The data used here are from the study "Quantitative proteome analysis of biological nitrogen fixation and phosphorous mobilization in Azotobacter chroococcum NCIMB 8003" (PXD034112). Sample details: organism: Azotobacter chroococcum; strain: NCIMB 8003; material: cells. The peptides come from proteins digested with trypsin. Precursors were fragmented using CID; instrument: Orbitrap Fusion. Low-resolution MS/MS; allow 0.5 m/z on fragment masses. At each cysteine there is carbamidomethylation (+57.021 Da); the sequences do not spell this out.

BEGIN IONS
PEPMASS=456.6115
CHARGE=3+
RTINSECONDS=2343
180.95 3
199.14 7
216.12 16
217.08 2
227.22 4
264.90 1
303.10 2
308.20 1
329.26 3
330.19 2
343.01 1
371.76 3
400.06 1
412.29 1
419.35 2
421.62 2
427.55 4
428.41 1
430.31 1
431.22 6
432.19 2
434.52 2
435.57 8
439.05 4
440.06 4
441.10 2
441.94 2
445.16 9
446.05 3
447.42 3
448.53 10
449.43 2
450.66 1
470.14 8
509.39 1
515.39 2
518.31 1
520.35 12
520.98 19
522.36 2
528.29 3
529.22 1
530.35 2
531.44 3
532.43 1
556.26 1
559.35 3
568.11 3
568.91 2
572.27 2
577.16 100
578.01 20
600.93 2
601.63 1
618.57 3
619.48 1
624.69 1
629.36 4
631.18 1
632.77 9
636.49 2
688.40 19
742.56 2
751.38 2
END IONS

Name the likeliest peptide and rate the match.
SQITPISIPQRK
How sure: confident

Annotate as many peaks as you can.
  199.14 b2-NH3
  216.12 b2
  329.26 b3
  431.22 y3
  432.19 y3 13C
  520.35 y9 2+
  528.29 y4
  529.22 y4 13C
  577.16 y10 2+

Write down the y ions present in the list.
y3, y4, y9 and y10.

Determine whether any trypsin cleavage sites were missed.
1, on the C-terminal side of R11.

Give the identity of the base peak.
The identity of the m/z 577.16 peak is y10 2+: the last 10 residues (ITPISIPQRK), charge 2+.